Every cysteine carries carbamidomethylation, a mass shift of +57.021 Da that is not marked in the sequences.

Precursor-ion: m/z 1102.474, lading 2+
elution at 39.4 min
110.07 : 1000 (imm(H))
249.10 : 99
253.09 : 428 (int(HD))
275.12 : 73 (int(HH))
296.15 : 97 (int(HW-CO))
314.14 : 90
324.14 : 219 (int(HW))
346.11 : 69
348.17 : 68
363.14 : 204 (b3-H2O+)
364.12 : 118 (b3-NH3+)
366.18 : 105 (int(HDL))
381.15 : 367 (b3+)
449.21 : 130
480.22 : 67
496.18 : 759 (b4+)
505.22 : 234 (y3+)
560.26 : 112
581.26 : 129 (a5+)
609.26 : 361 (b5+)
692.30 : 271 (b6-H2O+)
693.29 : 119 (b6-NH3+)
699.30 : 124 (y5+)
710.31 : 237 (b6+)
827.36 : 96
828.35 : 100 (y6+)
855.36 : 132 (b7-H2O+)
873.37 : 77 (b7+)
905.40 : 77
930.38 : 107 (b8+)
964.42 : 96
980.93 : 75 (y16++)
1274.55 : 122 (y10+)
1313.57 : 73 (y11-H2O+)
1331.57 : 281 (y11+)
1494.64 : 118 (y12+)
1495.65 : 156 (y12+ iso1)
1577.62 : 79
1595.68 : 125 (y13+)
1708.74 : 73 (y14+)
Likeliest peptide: DQHDLTYGPFTTEGHHWY 99%
Chemical formula: C101H130N26O31
Explained intensity: 86%
Source protein: Sterol 26-hydroxylase, mitochondrial (CYP27A1, Q02318)
Position in protein: 138-155
Species: Homo sapiens
Neutral mass: 2202.933 Da

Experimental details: organism=Homo sapiens. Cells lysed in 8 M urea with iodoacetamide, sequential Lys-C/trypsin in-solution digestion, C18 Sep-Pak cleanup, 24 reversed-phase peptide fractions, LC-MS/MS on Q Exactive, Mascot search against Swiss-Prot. The sample: run type: fraction series; strain: HCCLM3; material: cells; health: hepatocellular carcinoma; method: Q Exactive, data-dependent LC-MS/MS. The technique used to fragment the peptides was HCD.